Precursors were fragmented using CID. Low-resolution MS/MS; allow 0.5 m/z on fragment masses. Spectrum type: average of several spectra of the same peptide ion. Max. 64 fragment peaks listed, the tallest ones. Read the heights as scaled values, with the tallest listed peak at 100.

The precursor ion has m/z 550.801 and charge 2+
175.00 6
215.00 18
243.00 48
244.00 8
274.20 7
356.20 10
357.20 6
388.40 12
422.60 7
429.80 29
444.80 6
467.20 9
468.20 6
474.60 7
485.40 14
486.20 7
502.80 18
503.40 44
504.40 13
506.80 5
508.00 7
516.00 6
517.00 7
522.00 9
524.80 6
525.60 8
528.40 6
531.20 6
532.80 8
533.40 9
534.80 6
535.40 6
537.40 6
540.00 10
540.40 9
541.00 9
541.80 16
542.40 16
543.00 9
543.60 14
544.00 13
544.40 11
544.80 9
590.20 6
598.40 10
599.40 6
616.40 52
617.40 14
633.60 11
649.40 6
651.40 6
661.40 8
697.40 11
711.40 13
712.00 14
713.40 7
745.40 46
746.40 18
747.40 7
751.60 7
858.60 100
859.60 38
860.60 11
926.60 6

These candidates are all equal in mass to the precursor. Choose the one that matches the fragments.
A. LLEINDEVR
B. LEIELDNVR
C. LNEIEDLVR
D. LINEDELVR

B

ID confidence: 99%
Peak identities: y1+ = 175.00, a2+ = 215.00, b2+ = 243.00, y2+ = 274.20, b3+ = 356.20, y3+ = 388.40, y7++ = 429.80, b4-H2O+ = 467.20, b4+ = 485.40, y4+ = 503.40, y4+ M+1 = 504.40, prec-H2O++ = 541.80, b5+ = 598.40, y5+ = 616.40, y5+ M+1 = 617.40, b6+ = 713.40, y6+ = 745.40, y6+ M+1 = 746.40, y7+ = 858.60, y7+ M+1 = 859.60, b8+ = 926.60